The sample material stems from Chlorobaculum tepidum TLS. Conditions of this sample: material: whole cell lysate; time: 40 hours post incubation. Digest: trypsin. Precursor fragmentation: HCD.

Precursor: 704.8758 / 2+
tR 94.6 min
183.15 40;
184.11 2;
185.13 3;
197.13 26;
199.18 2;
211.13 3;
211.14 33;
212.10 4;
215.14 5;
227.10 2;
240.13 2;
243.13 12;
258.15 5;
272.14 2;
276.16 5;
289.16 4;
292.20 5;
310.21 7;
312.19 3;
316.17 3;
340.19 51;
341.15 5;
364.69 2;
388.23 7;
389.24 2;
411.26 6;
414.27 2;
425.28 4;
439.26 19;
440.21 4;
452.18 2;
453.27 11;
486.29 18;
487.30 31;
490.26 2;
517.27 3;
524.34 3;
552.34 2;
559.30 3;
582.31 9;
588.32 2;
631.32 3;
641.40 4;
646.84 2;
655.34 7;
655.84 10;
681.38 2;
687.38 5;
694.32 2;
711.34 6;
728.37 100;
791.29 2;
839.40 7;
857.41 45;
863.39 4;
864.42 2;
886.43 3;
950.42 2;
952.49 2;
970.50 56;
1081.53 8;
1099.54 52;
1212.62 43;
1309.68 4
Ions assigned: 289.16 is y(2) +NR; 388.23 is y(3) +V; 517.27 is y(4) +E; 631.32 is y(5) +N; 728.37 is y(6) +P; 364.69 is y(6) 2+; 857.41 is y(7) +E; 970.50 is y(8) +I; 1099.54 is y(9) +E; 1212.62 is y(10) +L; 1309.68 is y(11) +P; 655.34 is y(11) 2+; 197.13 is b(2) +VP; 310.21 is b(3) +L; 439.26 is b(4) +E; 552.34 is b(5) +I; 681.38 is b(6) +E; 272.14 is y(2)-NH3; 711.34 is y(6)-NH3; 839.40 is y(7)-H2O; 952.49 is y(8)-H2O; 1081.53 is y(9)-H2O; 292.20 is b(3)-H2O; 411.26 is a(4); 524.34 is a(5); 183.15 is internal PL-CO; 184.11 is internal PN-CO; 211.14 is internal PL; 212.10 is internal PN; 215.14 is internal LE-CO; 227.10 is internal EP; 243.13 is internal LE; 340.19 is internal PLE; 341.15 is internal EPN; 440.21 is internal PNEV; 453.27 is internal PLEI; 582.31 is internal PLEIE; 655.84 is y(11) 2+ M+1
Match: VPLEIEPNEVNR
Conf.: confident, 99%
Chemical formula: C61H101N17O21
Theoretical neutral mass: 1407.7358 Da
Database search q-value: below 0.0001
Protein: Riboflavin biosynthesis protein RibBA (ribBA, Q8KC35)
Precursor neutral mass: 1407.737 Da
Residues whose order the peaks leave open: N11-R12